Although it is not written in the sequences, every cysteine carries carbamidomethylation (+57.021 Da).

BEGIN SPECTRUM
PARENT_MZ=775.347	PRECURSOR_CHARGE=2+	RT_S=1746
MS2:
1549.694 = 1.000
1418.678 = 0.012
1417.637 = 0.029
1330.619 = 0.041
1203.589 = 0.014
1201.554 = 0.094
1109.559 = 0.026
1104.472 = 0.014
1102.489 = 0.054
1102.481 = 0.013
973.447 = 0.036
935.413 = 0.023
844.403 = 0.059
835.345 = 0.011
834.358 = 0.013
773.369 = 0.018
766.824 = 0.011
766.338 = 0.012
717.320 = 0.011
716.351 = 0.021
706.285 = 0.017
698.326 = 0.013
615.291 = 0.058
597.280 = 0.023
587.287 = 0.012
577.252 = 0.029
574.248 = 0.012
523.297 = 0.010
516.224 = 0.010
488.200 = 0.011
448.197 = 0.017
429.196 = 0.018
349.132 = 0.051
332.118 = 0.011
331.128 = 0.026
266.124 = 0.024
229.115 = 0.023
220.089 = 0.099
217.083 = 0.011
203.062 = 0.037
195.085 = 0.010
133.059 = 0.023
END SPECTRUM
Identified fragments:
133.059,y1
195.085,b2
203.062,y2-NH3
220.089,y2
266.124,b3
331.128,y3-H2O
349.132,y3
429.196,b4
448.197,y4
516.224,b5
577.252,y5
597.280,b6-H2O
615.291,b6
698.326,b7-H2O
706.285,y6
766.338,precursor-H2O++
766.824,precursor-NH3++
773.369,b8
834.358,y8
844.403,b9
935.413,y9
973.447,b10
1102.481,b11
1104.472,y11-NH3
1201.554,b12
1417.637,b14
1549.694,precursor
Best hit: GHAYSVTGAEEVESN
P(correct): 99%
Could also be: none
Share of listed intensity explained: 86%
Backbone bonds with an ion: 13 of 14
Protein: Calpain-2 catalytic subunit (CAPN2, P17655)
Location: 261-275
Protein's organism: Homo sapiens
Measured neutral mass: 1548.679 Da
Peptide ends: one end was not made by the enzyme
Residues whose order the peaks leave open: G1-H2

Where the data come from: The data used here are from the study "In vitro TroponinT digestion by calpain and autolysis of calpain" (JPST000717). The origin of the sample is Homo sapiens. Conditions of this sample: material: in vitro protein digest (troponin T and calpain); treatment: calpain digestion. Proteins were proteolysed with trypsin. MS used: TripleTOF 5600.